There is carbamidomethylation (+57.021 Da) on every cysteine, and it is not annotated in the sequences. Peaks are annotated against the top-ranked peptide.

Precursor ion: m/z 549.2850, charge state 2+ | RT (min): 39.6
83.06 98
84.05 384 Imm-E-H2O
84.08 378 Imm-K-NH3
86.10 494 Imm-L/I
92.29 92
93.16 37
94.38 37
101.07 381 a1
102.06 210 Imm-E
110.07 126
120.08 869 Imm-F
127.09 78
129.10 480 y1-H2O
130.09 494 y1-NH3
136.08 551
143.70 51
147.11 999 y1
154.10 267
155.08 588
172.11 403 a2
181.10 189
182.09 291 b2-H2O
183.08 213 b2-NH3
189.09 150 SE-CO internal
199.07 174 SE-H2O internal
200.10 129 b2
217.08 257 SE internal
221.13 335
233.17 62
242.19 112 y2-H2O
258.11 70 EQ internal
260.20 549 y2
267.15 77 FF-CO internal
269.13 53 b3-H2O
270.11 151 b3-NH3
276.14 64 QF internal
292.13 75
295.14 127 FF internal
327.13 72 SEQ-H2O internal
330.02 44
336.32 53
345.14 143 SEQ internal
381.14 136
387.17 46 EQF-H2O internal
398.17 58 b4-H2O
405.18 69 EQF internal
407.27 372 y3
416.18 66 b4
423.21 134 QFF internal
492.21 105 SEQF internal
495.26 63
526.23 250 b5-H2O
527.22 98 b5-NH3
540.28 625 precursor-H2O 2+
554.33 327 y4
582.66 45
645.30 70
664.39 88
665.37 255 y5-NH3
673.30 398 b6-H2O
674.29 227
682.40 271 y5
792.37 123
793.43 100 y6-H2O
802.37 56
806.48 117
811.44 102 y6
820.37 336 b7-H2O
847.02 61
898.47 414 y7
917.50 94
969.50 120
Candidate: QASEQFFLK - 0.99
Mods: none; Chemical formula: C51H76N12O15; Mass error: +0.1 ppm; Share of listed intensity explained: 75%; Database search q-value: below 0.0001; Residues the ladder does not order: Q1-A2

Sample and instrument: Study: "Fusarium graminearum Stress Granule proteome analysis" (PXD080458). Species sampled: Fusarium graminearum. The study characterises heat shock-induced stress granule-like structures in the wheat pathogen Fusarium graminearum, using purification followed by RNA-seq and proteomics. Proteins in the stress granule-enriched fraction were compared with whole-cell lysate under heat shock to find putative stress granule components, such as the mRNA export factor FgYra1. Protein cleavage by trypsin. MS instrument: Q Exactive.